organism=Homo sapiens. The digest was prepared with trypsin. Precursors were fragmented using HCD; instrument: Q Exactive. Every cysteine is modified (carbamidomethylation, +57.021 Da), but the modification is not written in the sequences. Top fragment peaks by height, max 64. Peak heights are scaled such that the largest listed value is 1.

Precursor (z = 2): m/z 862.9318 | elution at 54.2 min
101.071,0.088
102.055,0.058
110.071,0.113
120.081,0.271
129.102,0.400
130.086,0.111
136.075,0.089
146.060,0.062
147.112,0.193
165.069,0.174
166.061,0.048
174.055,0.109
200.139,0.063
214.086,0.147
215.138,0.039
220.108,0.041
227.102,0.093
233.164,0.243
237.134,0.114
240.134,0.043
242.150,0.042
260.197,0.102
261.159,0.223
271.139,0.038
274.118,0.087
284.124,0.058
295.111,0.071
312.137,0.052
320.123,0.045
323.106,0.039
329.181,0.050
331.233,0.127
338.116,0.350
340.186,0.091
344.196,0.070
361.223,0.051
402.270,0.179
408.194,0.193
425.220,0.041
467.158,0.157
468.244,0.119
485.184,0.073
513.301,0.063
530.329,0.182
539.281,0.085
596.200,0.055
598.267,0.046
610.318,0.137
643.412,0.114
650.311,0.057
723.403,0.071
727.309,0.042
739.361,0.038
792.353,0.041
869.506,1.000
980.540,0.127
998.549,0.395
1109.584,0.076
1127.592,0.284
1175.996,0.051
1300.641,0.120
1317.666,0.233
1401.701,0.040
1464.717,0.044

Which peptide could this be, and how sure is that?
* LFM[+15.9949]W[+3.9949]EEPEIQAALK (90%)

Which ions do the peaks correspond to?
147.11 -> y1 | 260.20 -> y2 | 331.23 -> y3 | 402.27 -> y4 | 530.33 -> y5 | 643.41 -> y6 | 869.51 -> y8 | 998.55 -> y9 | 1127.59 -> y10 | 1317.67 -> y11 | 261.16 -> b2 | 408.19 -> b3 | 598.27 -> b4 | 727.31 -> b5 | 129.10 -> y1-H2O | 130.09 -> y1-NH3 | 513.30 -> y5-NH3 | 980.54 -> y9-H2O | 1109.58 -> y10-H2O | 1300.64 -> y11-NH3 | 344.20 -> b3-CH4SO | 792.35 -> b6-CH4SO | 233.16 -> a2 | 227.10 -> int. EP | 242.15 -> int. IQ | 271.14 -> int. QAA | 295.11 -> int. FM[+15.9949] | 320.12 -> int. W[+3.9949]E | 338.12 -> int. M[+15.9949]W[+3.9949] | 340.19 -> int. PEI | 467.16 -> int. M[+15.9949]W[+3.9949]E | 468.24 -> int. PEIQ | 485.18 -> int. FM[+15.9949]W[+3.9949] | 539.28 -> int. PEIQA | 596.20 -> int. M[+15.9949]W[+3.9949]EE | 610.32 -> int. PEIQAA | 101.07 -> immonium Q | 102.06 -> immonium E | 120.08 -> immonium F

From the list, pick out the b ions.
b2, b3, b4 and b5.